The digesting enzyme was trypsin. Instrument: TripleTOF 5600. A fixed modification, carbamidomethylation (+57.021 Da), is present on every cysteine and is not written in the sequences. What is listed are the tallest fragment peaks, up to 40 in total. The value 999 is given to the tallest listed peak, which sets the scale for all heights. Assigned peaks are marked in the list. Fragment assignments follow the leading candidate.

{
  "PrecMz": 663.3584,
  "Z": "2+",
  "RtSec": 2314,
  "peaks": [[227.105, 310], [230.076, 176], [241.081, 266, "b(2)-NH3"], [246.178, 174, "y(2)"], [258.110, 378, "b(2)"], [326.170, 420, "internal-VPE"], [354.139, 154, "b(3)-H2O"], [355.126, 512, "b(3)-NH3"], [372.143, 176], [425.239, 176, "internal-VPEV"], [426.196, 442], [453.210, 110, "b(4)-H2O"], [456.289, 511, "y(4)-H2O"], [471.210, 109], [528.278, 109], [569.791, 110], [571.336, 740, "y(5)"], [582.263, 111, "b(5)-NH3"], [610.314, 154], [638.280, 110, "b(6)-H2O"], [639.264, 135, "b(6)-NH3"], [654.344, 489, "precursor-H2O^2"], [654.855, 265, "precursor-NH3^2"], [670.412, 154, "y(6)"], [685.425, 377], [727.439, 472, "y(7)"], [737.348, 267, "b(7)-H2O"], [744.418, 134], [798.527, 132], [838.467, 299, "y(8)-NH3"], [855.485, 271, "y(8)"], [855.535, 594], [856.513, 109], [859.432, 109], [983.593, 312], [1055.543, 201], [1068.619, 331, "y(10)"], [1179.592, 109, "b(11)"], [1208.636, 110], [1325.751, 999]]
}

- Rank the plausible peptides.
  QENVQGVPEVVK (firm, 99%)

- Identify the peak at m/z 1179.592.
  That's b(11) at m/z 1179.592, in other words the first 11 residues (QENVQGVPEVV), charge 1+.

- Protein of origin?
  Ig-like domain-containing protein (LOC110520565, A0A8K9V1L5), residues 270 to 281.

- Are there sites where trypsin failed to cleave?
  None.

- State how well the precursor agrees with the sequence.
  The mass error is +2.7 ppm, as the calculated m/z is 663.3566.